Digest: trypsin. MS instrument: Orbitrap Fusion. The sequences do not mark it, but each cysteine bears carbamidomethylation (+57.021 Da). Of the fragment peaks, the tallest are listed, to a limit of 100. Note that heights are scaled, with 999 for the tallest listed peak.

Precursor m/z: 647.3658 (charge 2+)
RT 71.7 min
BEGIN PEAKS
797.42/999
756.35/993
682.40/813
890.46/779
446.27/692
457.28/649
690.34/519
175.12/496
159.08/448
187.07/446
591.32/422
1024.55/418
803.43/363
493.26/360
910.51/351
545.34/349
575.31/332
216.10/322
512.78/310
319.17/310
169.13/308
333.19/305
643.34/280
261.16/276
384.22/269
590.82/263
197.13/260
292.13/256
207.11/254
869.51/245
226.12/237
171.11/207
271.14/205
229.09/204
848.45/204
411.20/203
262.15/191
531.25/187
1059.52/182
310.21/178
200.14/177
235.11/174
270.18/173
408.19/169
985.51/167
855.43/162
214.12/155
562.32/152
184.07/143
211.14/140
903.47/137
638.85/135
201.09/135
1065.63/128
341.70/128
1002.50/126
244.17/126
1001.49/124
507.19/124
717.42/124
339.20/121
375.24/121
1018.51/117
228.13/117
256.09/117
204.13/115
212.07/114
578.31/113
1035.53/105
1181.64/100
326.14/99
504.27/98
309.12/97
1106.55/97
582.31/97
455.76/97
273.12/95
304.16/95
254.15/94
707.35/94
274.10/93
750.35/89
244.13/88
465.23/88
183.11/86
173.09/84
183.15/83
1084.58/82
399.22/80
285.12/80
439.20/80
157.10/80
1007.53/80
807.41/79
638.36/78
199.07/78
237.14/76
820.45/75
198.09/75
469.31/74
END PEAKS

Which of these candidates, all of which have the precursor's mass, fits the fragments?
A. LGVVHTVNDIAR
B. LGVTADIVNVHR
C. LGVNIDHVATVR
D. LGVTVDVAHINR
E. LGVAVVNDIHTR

Option C: LGVNIDHVATVR.

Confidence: 0.99
Ion assignments: 171.11 -> b2; 175.12 -> y1; 270.18 -> b3; 271.14 -> internal GVN; 333.19 -> y6-NH3++; 341.70 -> y6++; 375.24 -> y3; 384.22 -> b4; 399.22 -> y7++; 446.27 -> y4; 455.76 -> y8++; 504.27 -> y9-NH3++; 512.78 -> y9++; 545.34 -> y5; 562.32 -> y10++; 582.31 -> y11-NH3++; 590.82 -> y11++; 638.36 -> prec-H2O++; 638.85 -> prec-NH3++; 682.40 -> y6; 797.42 -> y7; 848.45 -> b8; 910.51 -> y8; 1007.53 -> y9-NH3; 1024.55 -> y9
Likely interfering peptide: AYGFVPQPDGSR (2+), giving 235.11 -> b2; 262.15 -> y2; 292.13 -> b3; 319.17 -> y3; 439.20 -> b4; 531.25 -> y5; 855.43 -> y8; 1002.50 -> y9; 1059.52 -> y10